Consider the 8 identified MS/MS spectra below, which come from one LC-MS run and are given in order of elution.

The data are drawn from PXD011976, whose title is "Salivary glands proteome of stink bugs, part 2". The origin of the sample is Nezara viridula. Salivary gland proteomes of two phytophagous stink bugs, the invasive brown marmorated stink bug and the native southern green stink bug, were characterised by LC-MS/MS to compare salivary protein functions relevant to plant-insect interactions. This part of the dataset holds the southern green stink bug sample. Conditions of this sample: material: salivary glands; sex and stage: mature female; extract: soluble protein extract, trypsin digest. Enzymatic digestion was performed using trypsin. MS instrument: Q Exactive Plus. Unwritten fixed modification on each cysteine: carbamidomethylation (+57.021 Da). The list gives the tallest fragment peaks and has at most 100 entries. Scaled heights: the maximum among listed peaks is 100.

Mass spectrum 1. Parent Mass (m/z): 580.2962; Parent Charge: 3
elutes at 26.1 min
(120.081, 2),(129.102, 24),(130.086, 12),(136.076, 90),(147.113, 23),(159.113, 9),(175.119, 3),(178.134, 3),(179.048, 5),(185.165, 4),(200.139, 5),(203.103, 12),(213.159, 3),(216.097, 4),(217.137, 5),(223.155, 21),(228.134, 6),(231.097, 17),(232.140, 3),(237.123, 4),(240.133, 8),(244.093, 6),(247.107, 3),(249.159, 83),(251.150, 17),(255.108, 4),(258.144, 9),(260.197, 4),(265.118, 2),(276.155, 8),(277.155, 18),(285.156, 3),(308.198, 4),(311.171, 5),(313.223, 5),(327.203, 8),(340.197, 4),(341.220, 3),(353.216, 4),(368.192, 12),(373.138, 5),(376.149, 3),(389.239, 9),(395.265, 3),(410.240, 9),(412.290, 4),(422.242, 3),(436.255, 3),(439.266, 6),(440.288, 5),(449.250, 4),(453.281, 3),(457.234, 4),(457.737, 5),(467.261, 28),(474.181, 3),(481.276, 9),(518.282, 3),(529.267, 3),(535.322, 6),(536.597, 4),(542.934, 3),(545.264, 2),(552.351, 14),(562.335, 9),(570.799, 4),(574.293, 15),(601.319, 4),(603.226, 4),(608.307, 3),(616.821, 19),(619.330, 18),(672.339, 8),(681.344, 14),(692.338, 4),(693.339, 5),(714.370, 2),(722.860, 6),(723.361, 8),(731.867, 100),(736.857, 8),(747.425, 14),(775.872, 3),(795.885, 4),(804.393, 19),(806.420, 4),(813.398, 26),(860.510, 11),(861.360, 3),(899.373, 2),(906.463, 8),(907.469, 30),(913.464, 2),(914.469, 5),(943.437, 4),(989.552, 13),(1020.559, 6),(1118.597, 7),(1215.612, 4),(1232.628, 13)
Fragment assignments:
* 731.867 = y12++
* 136.076 = imm. Y
* 249.159 = a2
* 813.398 = y13++
* 129.102 = y1-H2O
* 147.113 = y1
* 616.821 = y10++
* 804.393 = y13-H2O++
* 619.330 = y5
* 277.155 = b2
* 231.097 = TE internal
* 574.293 = precursor-H2O+++
* 681.344 = y11++
* 747.425 = y6
* 1232.628 = y10
* 989.552 = y8
* 130.086 = y1-NH3
* 203.103 = TE-CO internal
* 860.510 = y7
* 258.144 = y2-H2O
* 389.239 = y3
* 723.361 = b12-H2O++
* 276.155 = y2
* 672.339 = y11-H2O++
* 1118.597 = y9
* 244.093 = EN internal
* 722.860 = y12-H2O++
* 373.138 = ENE internal
* 216.097 = EN-CO internal
* 237.123 = YT-CO internal
* 1215.612 = y10-NH3
* 601.319 = y5-H2O
* 474.181 = TENE internal
* 422.242 = y7-NH3++
* 247.107 = YT-H2O internal
* 608.307 = y10-NH3++
* 518.282 = y4
* 861.360 = b7-H2O
* 265.118 = YT internal
Potential peptides:
#1 LYTENEELKTELEK	99%
Molecular formula: C76H123N17O29 | Theoretical neutral mass: 1737.8673 Da | Mass error: -0.3 ppm | Bond coverage: 13 of 13 | Organism: Nezara viridula

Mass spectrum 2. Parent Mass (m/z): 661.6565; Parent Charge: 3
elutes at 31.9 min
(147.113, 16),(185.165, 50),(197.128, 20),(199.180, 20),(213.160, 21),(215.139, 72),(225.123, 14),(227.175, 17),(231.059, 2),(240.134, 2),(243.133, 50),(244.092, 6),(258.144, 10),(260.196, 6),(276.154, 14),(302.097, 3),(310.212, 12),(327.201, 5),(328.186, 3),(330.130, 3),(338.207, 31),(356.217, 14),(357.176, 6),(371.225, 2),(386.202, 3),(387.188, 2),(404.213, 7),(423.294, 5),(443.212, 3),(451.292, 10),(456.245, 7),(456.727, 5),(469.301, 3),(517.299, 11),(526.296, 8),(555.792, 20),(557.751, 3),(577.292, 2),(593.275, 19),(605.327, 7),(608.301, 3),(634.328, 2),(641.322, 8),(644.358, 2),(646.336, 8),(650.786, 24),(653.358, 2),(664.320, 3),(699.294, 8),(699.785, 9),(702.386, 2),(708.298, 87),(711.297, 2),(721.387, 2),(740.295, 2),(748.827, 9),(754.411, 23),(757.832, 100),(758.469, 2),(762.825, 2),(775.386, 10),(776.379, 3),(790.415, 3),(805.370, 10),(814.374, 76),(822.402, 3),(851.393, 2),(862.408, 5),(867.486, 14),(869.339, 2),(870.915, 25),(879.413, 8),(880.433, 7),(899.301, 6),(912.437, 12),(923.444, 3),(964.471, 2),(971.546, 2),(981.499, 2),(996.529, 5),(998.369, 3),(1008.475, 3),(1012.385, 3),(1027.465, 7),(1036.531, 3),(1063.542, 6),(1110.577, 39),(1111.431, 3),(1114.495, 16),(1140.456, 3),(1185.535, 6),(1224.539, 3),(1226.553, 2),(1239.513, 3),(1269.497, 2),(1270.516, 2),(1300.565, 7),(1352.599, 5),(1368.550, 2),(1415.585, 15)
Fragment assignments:
* 757.832 = y13++
* 708.298 = y12++
* 814.374 = y14++
* 215.139 = a2
* 185.165 = LV-CO internal
* 243.133 = b2
* 338.207 = b3-H2O
* 870.915 = y15++
* 650.786 = y11++
* 213.160 = LV internal
* 199.180 = LI-CO internal
* 593.275 = y10++
* 227.175 = LI internal
* 147.113 = y1
* 1114.495 = y9
* 1415.585 = y12
* 356.217 = b3
* 225.123 = b2-H2O
* 276.154 = y2
* 912.437 = y7
* 517.299 = y4
* 451.292 = b4-H2O
* 775.386 = y6
* 258.144 = y2-H2O
* 805.370 = y14-H2O++
* 699.785 = y12-NH3++
* 748.827 = y13-H2O++
* 699.294 = y12-H2O++
* 646.336 = y5
* 1300.565 = y11
* 1027.465 = y8
* 404.213 = y3
* 1185.535 = y10
* 862.408 = y15-NH3++
* 456.727 = y7++
* 557.751 = y9++
* 386.202 = y3-H2O
* 330.130 = VDD internal
* 469.301 = b4
* 443.212 = LVDD internal
* 302.097 = DDA internal
* 328.186 = LVD internal
* 387.188 = y3-NH3
* 231.059 = DD internal
Potential peptides:
#1 ELILVDDASDHEELQEK	99%
Molecular formula: C84H135N21O34 | Theoretical neutral mass: 1981.9480 Da | Mass error: -0.2 ppm | Bond coverage: 15 of 16 | Organism: Nezara viridula

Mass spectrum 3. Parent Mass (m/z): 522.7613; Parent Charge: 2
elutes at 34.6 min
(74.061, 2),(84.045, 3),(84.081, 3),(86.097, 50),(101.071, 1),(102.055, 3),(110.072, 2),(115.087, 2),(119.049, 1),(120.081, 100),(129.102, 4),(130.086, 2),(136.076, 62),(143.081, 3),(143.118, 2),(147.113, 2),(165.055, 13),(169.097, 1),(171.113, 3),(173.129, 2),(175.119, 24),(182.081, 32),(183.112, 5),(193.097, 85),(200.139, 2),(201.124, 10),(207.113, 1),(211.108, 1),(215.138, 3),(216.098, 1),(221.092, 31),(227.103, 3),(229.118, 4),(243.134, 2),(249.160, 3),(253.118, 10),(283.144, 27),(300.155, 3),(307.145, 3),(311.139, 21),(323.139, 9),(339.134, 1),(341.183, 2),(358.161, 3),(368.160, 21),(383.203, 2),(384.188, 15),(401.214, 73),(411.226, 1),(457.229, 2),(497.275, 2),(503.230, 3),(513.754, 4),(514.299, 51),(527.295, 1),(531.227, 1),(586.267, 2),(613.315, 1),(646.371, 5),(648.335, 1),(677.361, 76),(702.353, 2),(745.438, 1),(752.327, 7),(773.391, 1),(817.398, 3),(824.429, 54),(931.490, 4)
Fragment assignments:
* 120.081 = imm. F
* 193.097 = a2
* 677.361 = y5
* 401.214 = y3
* 136.076 = imm. Y
* 824.429 = y6
* 514.299 = y4
* 86.097 = imm. L/I
* 221.092 = b2
* 283.144 = YF-CO internal
* 175.119 = y1
* 311.139 = YF internal
* 368.160 = b3
* 384.188 = y3-NH3
* 513.754 = precursor-H2O++
* 102.055 = imm. E
* 84.045 = imm. E-H2O
* 227.103 = PE internal
* 503.230 = a4
* 383.203 = y3-H2O
* 497.275 = y4-NH3
* 531.227 = b4
Potential peptides:
#1 GYFYIPER	99%
Molecular formula: C51H69N11O13 | Theoretical neutral mass: 1043.5076 Da | Mass error: +0.4 ppm | Bond coverage: 5 of 7 | Organism: Nezara viridula

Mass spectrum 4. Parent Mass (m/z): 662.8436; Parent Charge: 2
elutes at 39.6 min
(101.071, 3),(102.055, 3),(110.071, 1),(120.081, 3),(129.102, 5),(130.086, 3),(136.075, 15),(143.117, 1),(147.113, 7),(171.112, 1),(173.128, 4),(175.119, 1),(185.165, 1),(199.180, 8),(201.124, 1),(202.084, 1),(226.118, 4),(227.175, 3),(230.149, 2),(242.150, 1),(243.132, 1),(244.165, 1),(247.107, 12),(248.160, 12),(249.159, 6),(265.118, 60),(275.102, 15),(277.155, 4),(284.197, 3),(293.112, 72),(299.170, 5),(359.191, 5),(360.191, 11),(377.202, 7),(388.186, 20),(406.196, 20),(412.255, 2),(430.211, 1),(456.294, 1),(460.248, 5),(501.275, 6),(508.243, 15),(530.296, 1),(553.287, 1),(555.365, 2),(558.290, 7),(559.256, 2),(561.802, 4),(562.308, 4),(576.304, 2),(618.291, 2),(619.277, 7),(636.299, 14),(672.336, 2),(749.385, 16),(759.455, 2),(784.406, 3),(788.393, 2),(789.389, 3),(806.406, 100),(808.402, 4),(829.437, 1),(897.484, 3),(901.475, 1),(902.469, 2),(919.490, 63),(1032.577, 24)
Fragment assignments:
* 806.406 = y7
* 293.112 = b2
* 919.490 = y8
* 265.118 = a2
* 1032.577 = y9
* 388.186 = b3-H2O
* 406.196 = b3
* 749.385 = y6
* 275.102 = b2-H2O
* 136.075 = imm. Y
* 508.243 = y4
* 636.299 = y5
* 248.160 = y2
* 199.180 = IL-CO internal
* 147.113 = y1
* 558.290 = b5-H2O
* 619.277 = y5-NH3
* 377.202 = y3
* 249.159 = YI-CO internal
* 359.191 = y3-H2O
* 460.248 = y8++
* 299.170 = GLQ internal
* 129.102 = y1-H2O
* 277.155 = YI internal
* 227.175 = IL internal
* 101.071 = imm. Q
* 102.055 = a1
* 284.197 = ILG internal
* 130.086 = y1-NH3
* 230.149 = y2-H2O
* 618.291 = y5-H2O
* 902.469 = y8-NH3
* 576.304 = b5
* 412.255 = LGLQ internal
* 788.393 = y7-H2O
* 171.112 = LG internal
* 143.117 = LG-CO internal
* 242.150 = LQ internal
* 901.475 = y8-H2O
* 430.211 = GLQM internal
Potential peptides:
#1 EYILGLQMETK	99%
Molecular formula: C59H97N13O19S | Theoretical neutral mass: 1323.6744 Da | Mass error: -1.4 ppm | Bond coverage: 9 of 10 | Organism: Nezara viridula

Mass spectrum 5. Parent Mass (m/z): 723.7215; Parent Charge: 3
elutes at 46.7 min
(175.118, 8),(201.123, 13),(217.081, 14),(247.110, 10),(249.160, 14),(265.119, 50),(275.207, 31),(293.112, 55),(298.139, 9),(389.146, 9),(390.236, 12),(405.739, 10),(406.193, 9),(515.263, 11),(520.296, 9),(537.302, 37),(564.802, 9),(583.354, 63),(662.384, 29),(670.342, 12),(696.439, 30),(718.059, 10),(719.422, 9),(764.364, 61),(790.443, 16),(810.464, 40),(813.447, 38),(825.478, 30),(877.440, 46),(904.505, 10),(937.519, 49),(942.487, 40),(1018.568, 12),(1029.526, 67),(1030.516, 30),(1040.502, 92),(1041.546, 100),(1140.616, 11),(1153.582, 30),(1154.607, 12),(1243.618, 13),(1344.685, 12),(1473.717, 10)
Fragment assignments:
* 1041.546 = b10
* 1029.526 = y8
* 583.354 = b6
* 293.112 = EY internal
* 265.119 = EY-CO internal
* 942.487 = y7
* 813.447 = y6
* 537.302 = y4
* 275.207 = y2
* 696.439 = b7
* 825.478 = b8
* 217.081 = TD internal
* 1243.618 = y10
* 670.342 = b13-NH3++
* 390.236 = y3
* 1344.685 = y11
* 515.263 = y8++
* 1140.616 = b11
* 1473.717 = y12
* 564.802 = y9++
* 406.193 = EYI internal
Potential peptides:
#1 KLGANVLETDVSEYIFDKK	99%
Molecular formula: C98H157N23O32 | Theoretical neutral mass: 2168.1365 Da | Mass error: +2.8 ppm | Bond coverage: 11 of 18 | Organism: Nezara viridula

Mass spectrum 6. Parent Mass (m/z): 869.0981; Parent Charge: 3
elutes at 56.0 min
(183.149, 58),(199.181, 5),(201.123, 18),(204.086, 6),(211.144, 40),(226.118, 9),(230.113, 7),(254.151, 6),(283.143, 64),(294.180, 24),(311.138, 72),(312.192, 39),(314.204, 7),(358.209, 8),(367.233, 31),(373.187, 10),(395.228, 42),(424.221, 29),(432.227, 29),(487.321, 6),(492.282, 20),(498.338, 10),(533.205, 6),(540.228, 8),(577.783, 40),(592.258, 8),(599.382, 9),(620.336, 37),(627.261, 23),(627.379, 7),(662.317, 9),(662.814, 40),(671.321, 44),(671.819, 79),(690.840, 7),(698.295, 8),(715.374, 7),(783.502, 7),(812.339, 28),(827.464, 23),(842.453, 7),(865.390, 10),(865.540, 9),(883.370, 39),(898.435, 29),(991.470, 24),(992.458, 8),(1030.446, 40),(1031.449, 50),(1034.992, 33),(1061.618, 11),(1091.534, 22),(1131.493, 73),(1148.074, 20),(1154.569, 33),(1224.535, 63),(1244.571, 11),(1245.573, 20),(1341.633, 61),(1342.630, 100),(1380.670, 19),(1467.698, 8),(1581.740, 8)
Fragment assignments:
* 311.138 = b2
* 283.143 = a2
* 1224.535 = y11
* 1034.992 = y18++
* 424.221 = b3
* 898.435 = y16++
* 432.227 = y4
* 991.470 = y17++
* 1091.534 = y19++
* 1148.074 = y20++
* 865.390 = y8
* 592.258 = y5
* 358.209 = TQK internal
* 1581.740 = y14
* 314.204 = LLS internal
Potential peptides:
#1 YFLLSWTLTQKPFDATTCPMGK	90%
Molecular formula: C121H181N27O33S2 | Theoretical neutral mass: 2604.2757 Da | Mass error: -1.2 ppm | Bond coverage: 10 of 21 | Organism: Nezara viridula

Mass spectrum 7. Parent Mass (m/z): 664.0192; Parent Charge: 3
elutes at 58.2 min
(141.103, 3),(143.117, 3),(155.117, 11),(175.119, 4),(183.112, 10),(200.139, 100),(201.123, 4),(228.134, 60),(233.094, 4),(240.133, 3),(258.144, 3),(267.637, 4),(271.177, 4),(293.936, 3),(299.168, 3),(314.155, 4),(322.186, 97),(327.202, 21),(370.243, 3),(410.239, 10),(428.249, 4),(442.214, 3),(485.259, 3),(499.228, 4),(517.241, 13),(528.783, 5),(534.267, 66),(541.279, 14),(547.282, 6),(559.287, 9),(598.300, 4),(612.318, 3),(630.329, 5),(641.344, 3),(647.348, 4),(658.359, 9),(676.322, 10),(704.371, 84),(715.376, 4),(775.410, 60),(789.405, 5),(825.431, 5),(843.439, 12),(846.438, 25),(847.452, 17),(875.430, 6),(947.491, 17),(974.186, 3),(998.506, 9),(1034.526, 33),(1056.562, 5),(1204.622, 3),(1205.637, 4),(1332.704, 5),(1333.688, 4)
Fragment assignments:
* 200.139 = a2
* 322.186 = y2
* 704.371 = y6
* 534.267 = y4
* 775.410 = y7
* 228.134 = b2
* 1034.526 = y10
* 846.438 = y8
* 327.202 = b3
* 947.491 = y9
* 541.279 = b5-H2O
* 517.241 = y4-NH3
* 843.439 = b9
* 410.239 = b4-H2O
* 183.112 = VT-H2O internal
* 559.287 = b5
* 658.359 = b6
* 825.431 = b9-H2O
* 1332.704 = y14
* 630.329 = y5-NH3
* 647.348 = y5
* 233.094 = TM internal
* 715.376 = b7
* 175.119 = y1
* 267.637 = y4++
* 428.249 = b4
* 201.123 = VT internal
* 1204.622 = y12
* 299.168 = GAGI internal
* 258.144 = GIS internal
* 240.133 = GIS-H2O internal
Potential peptides:
#1 NIVTMVGAGISTAAGIPDFR	99%
Molecular formula: C87H144N24O27S | Theoretical neutral mass: 1989.0353 Da | Mass error: +0.2 ppm | Bond coverage: 17 of 19 | Organism: Nezara viridula

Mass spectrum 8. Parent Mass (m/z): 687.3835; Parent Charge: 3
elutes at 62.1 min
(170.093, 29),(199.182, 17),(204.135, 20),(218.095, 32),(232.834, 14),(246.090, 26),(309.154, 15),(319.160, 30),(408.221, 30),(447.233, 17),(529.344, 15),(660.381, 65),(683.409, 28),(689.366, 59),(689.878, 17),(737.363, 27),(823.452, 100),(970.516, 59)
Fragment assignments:
* 823.452 = y6
* 660.381 = y5
* 970.516 = y7
* 689.366 = y11++
* 408.221 = PPNV internal
* 683.409 = b6
* 309.154 = PPN internal
* 529.344 = y4
Potential peptides:
#1 VLQQTLPPNVFYMLLQR	90%
Molecular formula: C96H154N24O24S | Theoretical neutral mass: 2059.1289 Da | Mass error: -0.1 ppm | Bond coverage: 5 of 16 | Organism: Nezara viridula